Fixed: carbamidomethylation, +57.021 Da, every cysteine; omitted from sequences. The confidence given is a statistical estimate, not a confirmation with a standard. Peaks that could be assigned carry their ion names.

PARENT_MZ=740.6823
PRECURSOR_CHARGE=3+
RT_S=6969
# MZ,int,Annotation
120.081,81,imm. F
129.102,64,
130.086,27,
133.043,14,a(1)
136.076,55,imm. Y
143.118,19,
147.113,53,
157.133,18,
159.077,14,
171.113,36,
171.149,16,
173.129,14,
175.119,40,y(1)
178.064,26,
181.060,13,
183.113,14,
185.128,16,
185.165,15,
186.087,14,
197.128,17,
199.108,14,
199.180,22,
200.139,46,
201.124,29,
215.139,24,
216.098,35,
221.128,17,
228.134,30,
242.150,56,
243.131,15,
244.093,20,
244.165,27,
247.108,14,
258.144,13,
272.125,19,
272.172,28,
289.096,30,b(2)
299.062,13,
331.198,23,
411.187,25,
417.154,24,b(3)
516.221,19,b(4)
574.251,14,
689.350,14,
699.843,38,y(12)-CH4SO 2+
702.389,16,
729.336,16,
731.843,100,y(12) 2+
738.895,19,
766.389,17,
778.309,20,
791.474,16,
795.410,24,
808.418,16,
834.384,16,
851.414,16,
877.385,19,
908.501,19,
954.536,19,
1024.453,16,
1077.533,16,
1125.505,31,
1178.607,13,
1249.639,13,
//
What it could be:
- CQQVLEPPYDEM(ox)FAAHLR	0.90
Modifications: oxidation on M12
Monoisotopic mass: 2219.0140 Da
Cleavages seen: 5 of 17
Protein's organism: Homo sapiens
Observed mass: 2219.025 Da
Order not fixed by the main ion series: C1-Q2, L5-E6, P7-L17

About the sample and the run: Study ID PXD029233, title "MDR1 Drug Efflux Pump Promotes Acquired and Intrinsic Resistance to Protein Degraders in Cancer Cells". Taxon: Homo sapiens. The study asks how cancer cells acquire resistance to PROTAC protein degraders. Total proteomes of degrader-resistant cancer cell lines, such as MZ1-resistant SUM159 cells, were compared with parental cells to identify resistance mechanisms, which pointed to the drug efflux pump MDR1. Experimental condition: strain: SUM159; material: cancer cells; resistance: MZ1-resistant; extract: total proteome. Proteins were cut into peptides with trypsin. The experiment used HCD for fragmentation.